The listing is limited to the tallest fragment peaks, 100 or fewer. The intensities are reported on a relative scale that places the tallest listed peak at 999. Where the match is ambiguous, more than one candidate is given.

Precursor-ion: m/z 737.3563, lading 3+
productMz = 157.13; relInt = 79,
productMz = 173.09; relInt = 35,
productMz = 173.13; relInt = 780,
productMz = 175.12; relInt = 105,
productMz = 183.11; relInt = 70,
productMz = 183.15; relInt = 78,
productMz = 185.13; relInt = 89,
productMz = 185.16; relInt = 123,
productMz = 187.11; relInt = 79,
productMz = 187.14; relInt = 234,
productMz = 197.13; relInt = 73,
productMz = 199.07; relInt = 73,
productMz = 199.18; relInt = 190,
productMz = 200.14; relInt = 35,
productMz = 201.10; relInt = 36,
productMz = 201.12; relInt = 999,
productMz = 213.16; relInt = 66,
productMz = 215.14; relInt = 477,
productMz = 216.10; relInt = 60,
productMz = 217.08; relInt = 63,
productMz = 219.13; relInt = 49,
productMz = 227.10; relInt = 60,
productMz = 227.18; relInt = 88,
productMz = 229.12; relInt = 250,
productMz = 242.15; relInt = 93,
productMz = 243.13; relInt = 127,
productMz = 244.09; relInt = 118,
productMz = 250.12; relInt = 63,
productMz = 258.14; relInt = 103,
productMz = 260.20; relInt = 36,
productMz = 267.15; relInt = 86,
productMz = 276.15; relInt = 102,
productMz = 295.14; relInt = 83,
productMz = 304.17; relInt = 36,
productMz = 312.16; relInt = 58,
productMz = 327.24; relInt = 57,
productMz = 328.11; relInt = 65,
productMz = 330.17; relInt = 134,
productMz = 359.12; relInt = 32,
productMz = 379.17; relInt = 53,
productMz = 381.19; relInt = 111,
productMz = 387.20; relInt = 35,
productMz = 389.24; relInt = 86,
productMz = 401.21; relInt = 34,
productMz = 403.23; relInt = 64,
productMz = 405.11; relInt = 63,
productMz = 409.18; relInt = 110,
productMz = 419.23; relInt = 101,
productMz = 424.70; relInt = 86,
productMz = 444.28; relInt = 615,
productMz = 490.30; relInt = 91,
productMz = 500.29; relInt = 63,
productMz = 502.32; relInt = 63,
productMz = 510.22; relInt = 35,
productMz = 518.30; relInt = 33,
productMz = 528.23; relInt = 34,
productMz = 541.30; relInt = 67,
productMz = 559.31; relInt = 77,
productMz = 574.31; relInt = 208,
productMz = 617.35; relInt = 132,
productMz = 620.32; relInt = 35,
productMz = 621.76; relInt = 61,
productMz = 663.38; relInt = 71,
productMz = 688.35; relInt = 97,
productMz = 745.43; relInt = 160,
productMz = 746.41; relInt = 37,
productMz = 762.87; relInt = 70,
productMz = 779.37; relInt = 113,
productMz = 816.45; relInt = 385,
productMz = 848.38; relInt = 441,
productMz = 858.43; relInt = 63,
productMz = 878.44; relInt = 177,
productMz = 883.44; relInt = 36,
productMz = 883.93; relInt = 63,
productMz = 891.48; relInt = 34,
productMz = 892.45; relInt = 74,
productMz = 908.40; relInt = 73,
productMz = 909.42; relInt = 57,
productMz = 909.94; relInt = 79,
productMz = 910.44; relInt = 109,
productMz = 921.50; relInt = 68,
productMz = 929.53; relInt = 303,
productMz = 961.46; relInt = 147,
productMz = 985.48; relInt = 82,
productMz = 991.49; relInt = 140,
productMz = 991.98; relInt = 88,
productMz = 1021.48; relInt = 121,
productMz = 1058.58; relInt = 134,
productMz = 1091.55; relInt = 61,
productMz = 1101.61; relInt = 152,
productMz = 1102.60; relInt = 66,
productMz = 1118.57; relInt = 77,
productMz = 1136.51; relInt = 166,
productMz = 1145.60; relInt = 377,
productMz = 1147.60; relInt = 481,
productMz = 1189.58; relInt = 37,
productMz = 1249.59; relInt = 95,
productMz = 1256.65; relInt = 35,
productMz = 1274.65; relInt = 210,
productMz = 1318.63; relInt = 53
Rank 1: N(deam)LYSGDKIEDLLC(cam)EDPSIK (prob. 0.98)
Modifications: deamidation on N1 and carbamidomethylation on C13
Precursor mass error: +0.5 ppm
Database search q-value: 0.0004
From protein: Dynamin (GL50803_0014373, E2RU04)
Protein's organism: Giardia intestinalis
Order taken from the database: N1-L2, S4-K7, P16-S17, I18-K19
Ion assignments:
201.12 a(2)
229.12 b(2)
260.20 y(2)
387.20 int(LLC(cam))
405.11 int(C(cam)ED)
424.70 y(7)++
444.28 y(4)
541.30 y(5)-H2O
559.31 y(5)
688.35 y(6)
779.37 b(7)
848.38 y(7)
892.45 b(8)
909.94 y(16)++
910.44 y(16)++ M+1
961.46 y(8)
991.49 y(17)++
1021.48 b(9)
1136.51 b(10)
1189.58 y(10)
1249.59 b(11)
1318.63 y(11)

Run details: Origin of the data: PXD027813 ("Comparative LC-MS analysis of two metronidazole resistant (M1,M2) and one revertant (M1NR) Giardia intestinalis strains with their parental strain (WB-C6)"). Sample origin: Giardia lamblia ATCC 50803. Proteolysis was carried out with trypsin. Fragmentation: HCD; instrument: Q Exactive Plus.